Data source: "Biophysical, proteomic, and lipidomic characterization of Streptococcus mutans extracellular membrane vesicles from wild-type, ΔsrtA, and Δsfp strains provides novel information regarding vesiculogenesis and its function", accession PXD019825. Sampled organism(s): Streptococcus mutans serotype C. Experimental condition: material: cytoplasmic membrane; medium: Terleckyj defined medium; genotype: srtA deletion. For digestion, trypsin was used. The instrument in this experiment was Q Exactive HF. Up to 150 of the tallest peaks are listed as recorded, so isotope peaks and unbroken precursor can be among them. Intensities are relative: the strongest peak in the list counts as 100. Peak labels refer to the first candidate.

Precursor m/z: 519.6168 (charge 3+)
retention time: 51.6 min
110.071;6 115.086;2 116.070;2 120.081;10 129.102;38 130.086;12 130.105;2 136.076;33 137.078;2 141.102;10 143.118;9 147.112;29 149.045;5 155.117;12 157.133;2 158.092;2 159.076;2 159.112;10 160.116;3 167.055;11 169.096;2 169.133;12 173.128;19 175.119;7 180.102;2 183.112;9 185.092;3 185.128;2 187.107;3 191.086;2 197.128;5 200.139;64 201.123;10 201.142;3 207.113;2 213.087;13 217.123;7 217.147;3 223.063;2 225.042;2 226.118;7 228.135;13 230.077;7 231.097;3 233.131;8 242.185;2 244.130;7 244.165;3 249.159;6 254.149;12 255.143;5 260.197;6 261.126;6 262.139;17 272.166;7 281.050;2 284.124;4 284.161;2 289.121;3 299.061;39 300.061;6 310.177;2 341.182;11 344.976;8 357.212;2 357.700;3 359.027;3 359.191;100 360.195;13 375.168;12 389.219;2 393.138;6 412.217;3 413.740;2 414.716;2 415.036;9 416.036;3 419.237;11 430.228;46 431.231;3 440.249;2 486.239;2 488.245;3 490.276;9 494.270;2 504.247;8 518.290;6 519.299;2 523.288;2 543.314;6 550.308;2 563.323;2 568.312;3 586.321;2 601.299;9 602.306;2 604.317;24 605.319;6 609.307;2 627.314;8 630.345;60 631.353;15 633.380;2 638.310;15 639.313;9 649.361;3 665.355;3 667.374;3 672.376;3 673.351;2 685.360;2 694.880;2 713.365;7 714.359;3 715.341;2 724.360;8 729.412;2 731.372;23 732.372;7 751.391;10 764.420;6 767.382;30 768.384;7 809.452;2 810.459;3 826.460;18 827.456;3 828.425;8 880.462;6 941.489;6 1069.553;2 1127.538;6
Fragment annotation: 147.112 is y1 +K; 262.139 is y2 +D; 359.191 is y3 +P; 180.102 is y3^2; 430.228 is y4 +A; 543.314 is y5 +I; 630.345 is y6 +S; 729.412 is y7 +V; 826.460 is y8 +P; 413.740 is y8^2; 941.489 is y9 +D; 665.355 is y12^2 +M[+15.9949]LK; 228.135 is b2 +NI; 375.168 is b3 +M[+15.9949]; 731.372 is b6 +LKD; 828.425 is b7 +P; 414.716 is b7^2; 129.102 is y1-18; 130.086 is y1-17; 244.130 is y2-18; 341.182 is y3-18; 412.217 is y4-18; 667.374 is b6-64; 713.365 is b6-18; 200.139 is a2; 141.102 is int AP-28; 157.133 is int IA-28; 159.112 is int VS-28; 169.096 is int AP; 169.133 is int PV-28; 173.128 is int SI-28; 183.112 is int SI-18; 185.092 is int DP-28; 185.128 is int IA; 187.107 is int VS; 197.128 is int PV; 201.123 is int SI; 213.087 is int DP; 233.131 is int IM[+15.9949]-28; 242.185 is int LK; 261.126 is int IM[+15.9949]; 284.124 is int APD; 284.161 is int PVS; 357.212 is int LKD; 389.219 is int M[+15.9949]LK; 440.249 is int KDPV; 504.247 is int M[+15.9949]LKD; 130.105 is y1-18 isotope; 160.116 is int VS-28 isotope; 201.142 is a2 isotope; 360.195 is y3 isotope; 431.231 is y4 isotope; 631.353 is y6 isotope; 732.372 is b6 isotope; 827.456 is y8 isotope
Shortlist:
  NIM[+15.9949]LKDPVSIAPDK (0.99)
Theoretical neutral mass: 1555.8280 Da; Error: +0.4 ppm; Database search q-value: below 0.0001; Protein: Quaternary amine transport ATP-binding protein (IGS65_007385, A0AAX1K1G4); Location: 257-270; Taxon: Streptococcus mutans; Precursor neutral mass: 1555.829 Da; Order not fixed by the main ion series: N1-I2, L4-K5